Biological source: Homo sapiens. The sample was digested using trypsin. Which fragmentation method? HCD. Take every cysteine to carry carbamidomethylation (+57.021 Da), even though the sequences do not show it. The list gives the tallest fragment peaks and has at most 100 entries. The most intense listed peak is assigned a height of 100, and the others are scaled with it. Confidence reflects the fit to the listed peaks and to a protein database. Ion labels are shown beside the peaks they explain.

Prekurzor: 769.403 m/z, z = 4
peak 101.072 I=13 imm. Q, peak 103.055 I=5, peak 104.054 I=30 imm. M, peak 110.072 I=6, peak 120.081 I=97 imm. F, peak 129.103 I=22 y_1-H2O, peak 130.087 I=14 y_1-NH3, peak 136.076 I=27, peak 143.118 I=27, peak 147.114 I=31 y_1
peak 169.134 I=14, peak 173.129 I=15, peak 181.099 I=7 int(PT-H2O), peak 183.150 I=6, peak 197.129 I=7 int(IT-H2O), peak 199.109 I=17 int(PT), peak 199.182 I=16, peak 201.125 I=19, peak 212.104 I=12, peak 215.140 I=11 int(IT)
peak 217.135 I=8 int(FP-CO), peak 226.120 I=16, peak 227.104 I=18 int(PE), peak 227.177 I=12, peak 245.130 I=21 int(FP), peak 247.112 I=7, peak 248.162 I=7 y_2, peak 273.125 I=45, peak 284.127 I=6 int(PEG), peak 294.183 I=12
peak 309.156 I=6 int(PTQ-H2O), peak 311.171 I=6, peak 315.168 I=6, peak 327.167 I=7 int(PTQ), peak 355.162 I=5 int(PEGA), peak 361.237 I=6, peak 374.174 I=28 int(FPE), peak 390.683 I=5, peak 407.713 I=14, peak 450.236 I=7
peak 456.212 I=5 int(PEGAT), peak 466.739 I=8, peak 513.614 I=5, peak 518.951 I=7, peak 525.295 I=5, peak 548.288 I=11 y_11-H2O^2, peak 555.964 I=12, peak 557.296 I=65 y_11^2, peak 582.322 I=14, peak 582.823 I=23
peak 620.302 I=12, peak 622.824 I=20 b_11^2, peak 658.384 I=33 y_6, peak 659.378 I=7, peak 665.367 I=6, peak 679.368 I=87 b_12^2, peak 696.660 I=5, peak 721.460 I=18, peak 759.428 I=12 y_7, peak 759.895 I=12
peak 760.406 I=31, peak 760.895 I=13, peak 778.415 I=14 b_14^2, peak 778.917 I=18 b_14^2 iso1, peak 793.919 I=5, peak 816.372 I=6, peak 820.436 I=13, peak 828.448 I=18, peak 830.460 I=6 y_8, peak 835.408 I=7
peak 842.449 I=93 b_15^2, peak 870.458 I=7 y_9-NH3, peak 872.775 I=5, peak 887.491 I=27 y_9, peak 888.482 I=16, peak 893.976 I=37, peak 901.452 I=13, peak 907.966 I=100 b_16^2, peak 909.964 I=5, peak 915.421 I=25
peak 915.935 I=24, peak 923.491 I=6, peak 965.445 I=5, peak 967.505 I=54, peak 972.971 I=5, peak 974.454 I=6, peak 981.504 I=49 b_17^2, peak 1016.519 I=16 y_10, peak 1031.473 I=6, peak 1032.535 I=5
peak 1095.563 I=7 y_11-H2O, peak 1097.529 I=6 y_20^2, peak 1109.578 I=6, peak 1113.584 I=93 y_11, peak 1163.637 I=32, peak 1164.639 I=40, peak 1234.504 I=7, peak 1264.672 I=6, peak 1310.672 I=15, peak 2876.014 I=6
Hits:
1. PRAGTEIRFSELPTQMFPEGATPAEITK [0.99]
Modified residues: none
Monoisotopic mass: 3073.5543 Da
From protein: Protein AAR2 homolog (AAR2, Q9Y312)
Location: 200-227
Observed mass: 3073.583 Da